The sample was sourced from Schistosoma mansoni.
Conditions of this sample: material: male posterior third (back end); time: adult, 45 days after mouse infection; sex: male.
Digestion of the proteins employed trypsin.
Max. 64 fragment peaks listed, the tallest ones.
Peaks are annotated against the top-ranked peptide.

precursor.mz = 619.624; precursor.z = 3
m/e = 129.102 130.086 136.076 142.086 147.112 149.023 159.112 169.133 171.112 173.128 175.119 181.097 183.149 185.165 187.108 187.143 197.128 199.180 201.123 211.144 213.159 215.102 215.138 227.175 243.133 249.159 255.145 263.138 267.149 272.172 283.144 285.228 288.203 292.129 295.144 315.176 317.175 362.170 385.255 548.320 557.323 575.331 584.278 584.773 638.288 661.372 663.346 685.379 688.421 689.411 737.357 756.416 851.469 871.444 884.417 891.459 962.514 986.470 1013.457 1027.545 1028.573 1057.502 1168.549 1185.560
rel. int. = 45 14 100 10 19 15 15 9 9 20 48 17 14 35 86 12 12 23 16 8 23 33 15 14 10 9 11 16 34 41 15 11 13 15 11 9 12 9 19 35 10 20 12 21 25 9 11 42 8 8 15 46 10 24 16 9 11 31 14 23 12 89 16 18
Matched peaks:
| m/z | ion |
|---|---|
| 175.119 | y1 +R |
| 272.172 | y2 +P |
| 385.255 | y3 +I |
| 548.320 | y4 +Y |
| 685.379 | y5 +H |
| 756.416 | y6 +A |
| 871.444 | y7 +D |
| 986.470 | y8 +D |
| 1057.502 | y9 +A |
| 1185.560 | y10 +Q |
| 215.102 | b2 +DV |
| 362.170 | b3 +F |
| 255.145 | y2-NH3 |
| 1168.549 | y10-NH3 |
| 584.278 | y10-H2O++ |
| 584.773 | y10-NH3++ |
| 187.108 | a2 |
| 183.149 | int(IP-CO) |
| 211.144 | int(IP) |
| 267.149 | int(FF-CO) |
| 292.129 | int(YQ) |
| 295.144 | int(FF) |
| 136.076 | immonium Y |
First choice: DVFFYQADDAHYIPR
Chance of being right: 0.99
Modifications: none | Elemental formula: C87H117N21O25 | Matched intensity: 55% | Backbone bonds with an ion: 12 of 14 | From protein: Tubulin gamma chain (A0A3Q0KEB3) | Position in protein: 31-45 | Neutral mass: 1855.850 Da | Stretches of unproven order: D1-V2, F4-Y5